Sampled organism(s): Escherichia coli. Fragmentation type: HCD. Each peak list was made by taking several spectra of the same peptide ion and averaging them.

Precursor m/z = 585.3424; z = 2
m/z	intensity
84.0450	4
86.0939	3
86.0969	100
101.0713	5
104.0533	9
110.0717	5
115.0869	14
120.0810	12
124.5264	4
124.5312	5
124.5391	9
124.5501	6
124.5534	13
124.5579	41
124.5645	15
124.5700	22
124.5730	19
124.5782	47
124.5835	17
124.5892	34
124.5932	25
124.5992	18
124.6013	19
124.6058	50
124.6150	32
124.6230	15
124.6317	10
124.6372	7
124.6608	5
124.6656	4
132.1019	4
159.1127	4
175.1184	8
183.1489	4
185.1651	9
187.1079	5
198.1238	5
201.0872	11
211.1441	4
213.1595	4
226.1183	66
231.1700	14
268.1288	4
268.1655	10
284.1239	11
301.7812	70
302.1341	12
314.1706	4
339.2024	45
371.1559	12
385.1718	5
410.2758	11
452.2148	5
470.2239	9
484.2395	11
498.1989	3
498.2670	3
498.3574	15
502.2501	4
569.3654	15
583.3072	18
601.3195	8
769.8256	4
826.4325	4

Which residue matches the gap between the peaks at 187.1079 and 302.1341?
Observed difference: 115.0262. Matching residue: aspartate (D). Residue mass: 115.0269.

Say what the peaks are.
86.0969 [immonium L/I] | 339.2024 [internal PQL] | 583.3072 [b6-H2O] | 569.3654 [y5] | 231.1700 [y2] | 302.1341 [b3] | 284.1239 [b3-H2O] | 484.2395 [b5-H2O] | 601.3195 [b6] | 101.0713 [immonium Q] | 187.1079 [b2] | 132.1019 [y1] | 84.0450 [immonium Q-NH3] | 213.1595 [y2-H2O] | 826.4325 [b8] | 159.1127 [a2] | 502.2501 [b5]

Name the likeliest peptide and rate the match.
VSDLSVPQLVL, 99%

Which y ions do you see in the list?
y1, y2 and y5.

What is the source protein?
L-cystine transporter TcyP (tcyP, P77529), residues 158 to 168.

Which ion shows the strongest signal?
Peak m/z 86.0969 -> immonium L/I: the immonium ion of leucine or isoleucine.